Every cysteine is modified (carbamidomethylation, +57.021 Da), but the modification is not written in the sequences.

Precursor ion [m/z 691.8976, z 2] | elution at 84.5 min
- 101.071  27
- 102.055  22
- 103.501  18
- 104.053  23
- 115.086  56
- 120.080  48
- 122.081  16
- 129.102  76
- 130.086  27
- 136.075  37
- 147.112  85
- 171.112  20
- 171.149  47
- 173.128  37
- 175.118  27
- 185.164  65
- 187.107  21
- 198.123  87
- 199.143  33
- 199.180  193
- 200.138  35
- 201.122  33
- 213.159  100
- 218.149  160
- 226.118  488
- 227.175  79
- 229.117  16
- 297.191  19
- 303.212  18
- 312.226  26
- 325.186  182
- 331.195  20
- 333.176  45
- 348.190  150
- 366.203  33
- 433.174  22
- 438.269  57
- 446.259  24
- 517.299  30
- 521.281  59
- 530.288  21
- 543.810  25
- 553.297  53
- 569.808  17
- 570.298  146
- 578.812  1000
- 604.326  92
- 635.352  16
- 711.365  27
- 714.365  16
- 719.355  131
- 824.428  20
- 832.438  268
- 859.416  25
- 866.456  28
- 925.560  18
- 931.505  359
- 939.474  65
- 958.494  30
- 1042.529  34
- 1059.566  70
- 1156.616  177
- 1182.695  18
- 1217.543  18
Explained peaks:
578.81 y11^2
226.12 int. PQ
931.51 y9
832.44 y8
199.18 a2
325.19 int. PQV
1156.62 y11
218.15 y2
570.30 y11-NH3^2
719.36 y7
213.16 int. VL
604.33 y6
198.12 int. PQ-CO
147.11 y1
227.18 b2
129.10 y1-H2O
1059.57 y10
185.16 int. VL-CO
521.28 y10-H2O^2
438.27 int. LPQV
553.30 int. PQVLD
333.18 y3
200.14 y2-H2O
1042.53 y10-NH3
201.12 y2-NH3
517.30 y5
101.07 immonium Q
130.09 y1-NH3
446.26 y4
530.29 y10^2
569.81 y11-H2O^2
635.35 y12^2
229.12 int. LD
Putative IDs:
1. LLPQVLDSALDAK - near certain
PTMs: none | Precursor mass error: -0.7 ppm | Matched intensity: 81% | Observed mass: 1381.781 Da | Residues the ladder does not order: none

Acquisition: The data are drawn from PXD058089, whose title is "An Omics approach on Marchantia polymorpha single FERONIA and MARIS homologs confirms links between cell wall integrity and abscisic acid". Taxon: Marchantia polymorpha. The protease used was trypsin. The mass spectrometer used was Q Exactive Plus, with HCD as the fragmentation method.